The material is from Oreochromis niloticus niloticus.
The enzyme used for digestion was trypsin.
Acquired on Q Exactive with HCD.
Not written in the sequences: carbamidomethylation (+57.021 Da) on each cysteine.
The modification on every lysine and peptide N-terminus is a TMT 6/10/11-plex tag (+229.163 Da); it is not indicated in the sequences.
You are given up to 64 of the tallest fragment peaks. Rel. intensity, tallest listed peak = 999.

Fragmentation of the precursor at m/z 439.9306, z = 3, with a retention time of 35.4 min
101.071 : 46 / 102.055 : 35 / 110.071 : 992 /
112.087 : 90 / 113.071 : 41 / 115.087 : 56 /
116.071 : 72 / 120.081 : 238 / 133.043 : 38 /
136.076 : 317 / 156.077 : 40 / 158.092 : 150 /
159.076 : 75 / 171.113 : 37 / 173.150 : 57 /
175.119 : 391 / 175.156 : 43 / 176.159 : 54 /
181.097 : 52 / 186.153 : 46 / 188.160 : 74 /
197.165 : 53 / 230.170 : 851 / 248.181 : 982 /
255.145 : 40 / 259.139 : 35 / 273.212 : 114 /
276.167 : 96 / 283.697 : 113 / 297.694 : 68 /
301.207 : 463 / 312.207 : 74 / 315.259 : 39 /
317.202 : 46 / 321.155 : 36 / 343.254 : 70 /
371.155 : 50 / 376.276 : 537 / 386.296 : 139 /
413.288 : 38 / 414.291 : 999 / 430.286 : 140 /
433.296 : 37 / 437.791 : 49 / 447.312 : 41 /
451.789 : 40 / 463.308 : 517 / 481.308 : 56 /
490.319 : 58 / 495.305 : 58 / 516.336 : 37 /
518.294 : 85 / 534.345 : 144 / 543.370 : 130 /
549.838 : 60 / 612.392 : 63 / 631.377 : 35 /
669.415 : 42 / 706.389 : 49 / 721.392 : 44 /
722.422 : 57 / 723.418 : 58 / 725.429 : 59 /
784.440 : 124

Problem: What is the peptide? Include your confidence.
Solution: ALPTGDASK
Est. probability: 0.99
Alternative assignments: -

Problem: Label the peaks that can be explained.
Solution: y1 at 376.276, y2 at 463.308, y3 at 534.345, y5 at 706.389, b1 at 301.207, b2 at 414.291, b4 at 612.392, b5 at 669.415, b6 at 784.440, y3-H2O at 516.336, a1 at 273.212, a2 at 386.296, int. PTGD at 371.155, whole tag at 230.170